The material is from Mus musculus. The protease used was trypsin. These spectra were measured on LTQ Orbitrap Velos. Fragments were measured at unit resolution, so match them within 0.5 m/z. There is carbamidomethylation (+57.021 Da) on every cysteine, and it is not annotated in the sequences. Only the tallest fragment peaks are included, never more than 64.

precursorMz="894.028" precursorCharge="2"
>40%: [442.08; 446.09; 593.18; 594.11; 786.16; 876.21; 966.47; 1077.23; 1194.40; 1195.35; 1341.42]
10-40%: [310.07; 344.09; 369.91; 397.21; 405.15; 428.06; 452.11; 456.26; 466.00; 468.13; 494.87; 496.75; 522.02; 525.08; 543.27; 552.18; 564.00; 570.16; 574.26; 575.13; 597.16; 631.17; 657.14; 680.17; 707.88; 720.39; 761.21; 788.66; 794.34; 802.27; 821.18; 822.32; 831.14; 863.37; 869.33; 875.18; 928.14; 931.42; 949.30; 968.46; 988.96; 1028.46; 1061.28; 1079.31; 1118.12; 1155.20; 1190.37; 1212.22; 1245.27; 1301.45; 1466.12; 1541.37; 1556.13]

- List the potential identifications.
    VLGLTLLQKLDFPAMK: very strong, 99%

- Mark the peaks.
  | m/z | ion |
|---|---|
| 428.06 | y4-H2O |
| 446.09 | y4 |
| 466.00 | b5-H2O |
| 575.13 | y5-H2O |
| 593.18 | y5 |
| 594.11 | y5 iso1 |
| 597.16 | b6 |
| 707.88 | y6 |
| 821.18 | y7 |
| 822.32 | y7 iso1 |
| 949.30 | y8 |
| 966.47 | b9 |
| 1077.23 | y9 |
| 1079.31 | b10 |
| 1190.37 | y10 |
| 1194.40 | b11 |
| 1341.42 | b12 |